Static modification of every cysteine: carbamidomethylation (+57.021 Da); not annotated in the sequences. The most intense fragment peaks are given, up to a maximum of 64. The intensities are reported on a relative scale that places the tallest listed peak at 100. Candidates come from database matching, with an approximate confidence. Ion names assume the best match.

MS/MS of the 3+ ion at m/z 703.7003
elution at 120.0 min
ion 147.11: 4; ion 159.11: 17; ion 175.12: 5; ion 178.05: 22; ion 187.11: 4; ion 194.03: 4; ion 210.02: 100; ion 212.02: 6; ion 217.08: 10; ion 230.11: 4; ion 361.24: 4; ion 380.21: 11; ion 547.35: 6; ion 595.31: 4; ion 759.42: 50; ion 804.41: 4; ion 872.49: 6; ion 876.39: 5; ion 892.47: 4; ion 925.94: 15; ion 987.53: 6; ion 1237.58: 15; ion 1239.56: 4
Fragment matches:
- y1, 147.11
- y3, 361.24
- y5, 547.35
- y7, 759.42
- y7++, 380.21
- y9, 987.53
- b11, 1237.58
Proposed sequence: MKTILSSETMDIPDSVTIK (90%)
Molecular formula: C90H157N21O32S2 | Error: +2.2 ppm | Backbone bonds with an ion: 6 of 18 | Precursor neutral mass: 2108.079 Da | Residues whose order the peaks leave open: M1-M10, P13-D14, S15-V16, T17-I18

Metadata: The origin of the sample is Arabidopsis thaliana. Recorded for this sample: strain: Col-0; material: flower buds. Digested with trypsin. MS instrument: Q Exactive.